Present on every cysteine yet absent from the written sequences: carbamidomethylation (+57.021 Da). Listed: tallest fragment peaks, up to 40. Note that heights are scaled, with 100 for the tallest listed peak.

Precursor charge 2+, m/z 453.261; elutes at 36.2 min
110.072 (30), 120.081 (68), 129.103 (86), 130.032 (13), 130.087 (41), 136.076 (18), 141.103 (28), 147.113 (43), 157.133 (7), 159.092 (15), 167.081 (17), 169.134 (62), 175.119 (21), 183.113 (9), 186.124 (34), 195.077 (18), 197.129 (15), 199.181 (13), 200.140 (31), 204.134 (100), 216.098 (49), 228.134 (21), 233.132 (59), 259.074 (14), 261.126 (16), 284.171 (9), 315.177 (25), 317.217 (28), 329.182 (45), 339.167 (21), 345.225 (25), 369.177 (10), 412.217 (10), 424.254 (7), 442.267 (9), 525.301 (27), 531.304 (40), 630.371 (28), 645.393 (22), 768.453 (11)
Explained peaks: 147.113 [y1 +K], 204.134 [y2 +G], 317.217 [y3 +I], 645.393 [y6 +TNL], 261.126 [b2 +M[+15.9949]L], 129.103 [y1-H2O], 130.087 [y1-NH3], 186.124 [y2-H2O], 197.129 [b2-CH4SO], 412.217 [b4-CH4SO], 525.301 [b5-CH4SO], 233.132 [a2], 329.182 [LTN internal], 442.267 [LTNL internal]
Proposed peptide: M[+15.9949]LTNLIGK, probability 0.99
PTMs: oxidation on M1
Monoisotopic mass: 904.5052 Da
Explained intensity: 47%
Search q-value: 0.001
Neutral mass: 904.507 Da
Order not shown by the fragments: M1-L2, T3-L5

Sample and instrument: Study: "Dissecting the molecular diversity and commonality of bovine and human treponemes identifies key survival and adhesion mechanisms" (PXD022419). Recorded for this sample: organism: Treponema pedis; material: cell pellet. Protease: trypsin. The experiment used Q Exactive as its mass spectrometer.